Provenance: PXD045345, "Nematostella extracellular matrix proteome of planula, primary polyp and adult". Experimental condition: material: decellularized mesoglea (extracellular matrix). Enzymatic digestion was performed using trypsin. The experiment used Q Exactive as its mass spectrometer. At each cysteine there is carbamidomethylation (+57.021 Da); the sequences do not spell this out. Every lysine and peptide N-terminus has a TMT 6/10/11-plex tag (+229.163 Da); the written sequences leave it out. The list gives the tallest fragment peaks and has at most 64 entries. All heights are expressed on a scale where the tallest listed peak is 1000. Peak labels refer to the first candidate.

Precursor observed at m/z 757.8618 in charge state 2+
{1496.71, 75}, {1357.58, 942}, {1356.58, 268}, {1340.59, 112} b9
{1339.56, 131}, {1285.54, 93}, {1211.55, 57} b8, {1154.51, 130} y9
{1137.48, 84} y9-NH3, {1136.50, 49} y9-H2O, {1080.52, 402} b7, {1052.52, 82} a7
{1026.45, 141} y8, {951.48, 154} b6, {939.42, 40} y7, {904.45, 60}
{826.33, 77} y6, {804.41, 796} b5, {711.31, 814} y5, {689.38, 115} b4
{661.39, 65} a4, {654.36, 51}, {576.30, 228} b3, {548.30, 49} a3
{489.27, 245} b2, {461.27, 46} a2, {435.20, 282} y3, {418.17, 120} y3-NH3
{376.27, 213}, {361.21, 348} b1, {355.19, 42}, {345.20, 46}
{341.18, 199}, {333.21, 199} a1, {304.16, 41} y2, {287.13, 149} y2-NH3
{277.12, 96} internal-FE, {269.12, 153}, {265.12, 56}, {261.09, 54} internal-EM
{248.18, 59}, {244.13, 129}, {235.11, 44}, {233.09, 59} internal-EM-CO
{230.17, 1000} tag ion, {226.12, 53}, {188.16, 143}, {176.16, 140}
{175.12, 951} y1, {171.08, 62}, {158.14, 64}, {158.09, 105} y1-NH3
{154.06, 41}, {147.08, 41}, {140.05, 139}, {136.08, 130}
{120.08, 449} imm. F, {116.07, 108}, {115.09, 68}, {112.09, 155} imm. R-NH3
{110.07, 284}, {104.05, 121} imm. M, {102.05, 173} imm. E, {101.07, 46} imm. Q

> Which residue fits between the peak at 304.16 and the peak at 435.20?
Measured gap 131.04 versus residue mass 131.04: a match to methionine (M).

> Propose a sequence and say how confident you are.
1) MQSLDFEMER, 0.99